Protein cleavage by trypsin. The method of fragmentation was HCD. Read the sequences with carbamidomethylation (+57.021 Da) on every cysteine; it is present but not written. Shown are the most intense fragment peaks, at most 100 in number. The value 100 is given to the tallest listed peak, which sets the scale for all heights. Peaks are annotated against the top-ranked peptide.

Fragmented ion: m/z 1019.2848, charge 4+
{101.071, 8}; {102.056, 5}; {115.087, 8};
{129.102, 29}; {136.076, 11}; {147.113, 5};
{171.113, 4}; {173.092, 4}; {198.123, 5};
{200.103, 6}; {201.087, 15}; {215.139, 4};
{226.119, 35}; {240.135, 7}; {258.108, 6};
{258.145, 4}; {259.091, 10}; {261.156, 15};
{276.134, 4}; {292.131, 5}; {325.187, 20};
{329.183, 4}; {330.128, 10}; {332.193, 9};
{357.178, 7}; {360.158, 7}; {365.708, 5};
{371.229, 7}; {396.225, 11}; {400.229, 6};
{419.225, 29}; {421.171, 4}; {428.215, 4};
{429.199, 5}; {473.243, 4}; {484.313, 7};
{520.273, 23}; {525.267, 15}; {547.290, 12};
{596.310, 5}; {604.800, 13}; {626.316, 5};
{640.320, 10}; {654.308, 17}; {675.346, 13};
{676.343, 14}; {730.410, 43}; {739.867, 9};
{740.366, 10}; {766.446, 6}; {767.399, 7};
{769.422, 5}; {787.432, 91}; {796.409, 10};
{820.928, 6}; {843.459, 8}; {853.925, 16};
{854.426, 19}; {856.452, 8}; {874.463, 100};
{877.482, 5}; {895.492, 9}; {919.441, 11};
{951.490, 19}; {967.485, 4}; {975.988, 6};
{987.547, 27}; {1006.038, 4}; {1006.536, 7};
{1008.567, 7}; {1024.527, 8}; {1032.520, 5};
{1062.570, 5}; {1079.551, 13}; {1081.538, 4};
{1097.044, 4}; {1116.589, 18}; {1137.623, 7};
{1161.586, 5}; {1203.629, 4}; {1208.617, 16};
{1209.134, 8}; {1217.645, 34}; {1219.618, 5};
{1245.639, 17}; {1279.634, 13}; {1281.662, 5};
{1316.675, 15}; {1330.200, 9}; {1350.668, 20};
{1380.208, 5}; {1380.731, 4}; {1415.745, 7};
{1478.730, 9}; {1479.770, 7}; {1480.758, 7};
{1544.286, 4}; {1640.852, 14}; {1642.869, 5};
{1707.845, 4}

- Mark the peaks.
  101.071: imm(Q), 102.056: imm(E), 129.102: y1-H2O, 136.076: imm(Y), 147.113: y1, 171.113: int(VA), 173.092: int(AE-CO), 198.123: int(PQ-CO), 200.103: int(AQ), 201.087: int(AE), 215.139: int(LT), 226.119: int(PQ), 240.135: int(EK-H2O), 258.108: int(QE), 258.145: int(EK), 259.091: int(EE), 261.156: y2, 276.134: int(FQ), 292.131: int(YQ), 325.187: int(PQV), 329.183: b3, 330.128: int(AEE), 332.193: y3, 357.178: int(QLD), 360.158: int(LDM), 365.708: y7++, 371.229: int(LEK), 396.225: int(PQVA), 419.225: y4, 421.171: int(YQE), 428.215: int(AQLD), 429.199: int(VAEE), 473.243: int(LDML), 484.313: int(LLEK), 520.273: y5, 525.267: int(PQVAE), 547.290: b5, 604.800: b10++, 640.320: b11++, 654.308: int(PQVAEE), 675.346: b6, 730.410: y7, 739.867: b13++, 740.366: b13++ 13C, 769.422: y8-H2O, 787.432: y8, 796.409: b14++, 820.928: y16++, 853.925: b15++, 854.426: b15++ 13C, 856.452: y9-H2O, 874.463: y9, 919.441: b16++, 951.490: b8, 975.988: b17++, 987.547: y10, 1006.038: y19++, 1006.536: y19++ 13C, 1032.520: b18++, 1062.570: y20++, 1079.551: b9, 1097.044: b19++, 1116.589: y11, 1209.134: b21-NH3++, 1217.645: b21++, 1245.639: y12, 1279.634: b11, 1316.675: y13, 1330.200: b23++, 1350.668: b12, 1415.745: y14, 1478.730: b13, 1479.770: b26++, 1544.286: b27++, 1640.852: y16

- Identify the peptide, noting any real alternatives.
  {"KAEAFQLYQEAAQLDMLLEKLPQVAEEISGPLTSANK": "near certain"}

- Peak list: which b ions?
  b3, b5, b6, b8, b9, b10, b11, b12, b13, b14, b15, b16, b17, b18, b19, b21, b23, b26 and b27.

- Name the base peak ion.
  The ion observed at m/z 874.463 is y9. It represents the last 9 residues (SGPLTSANK), charge 1+.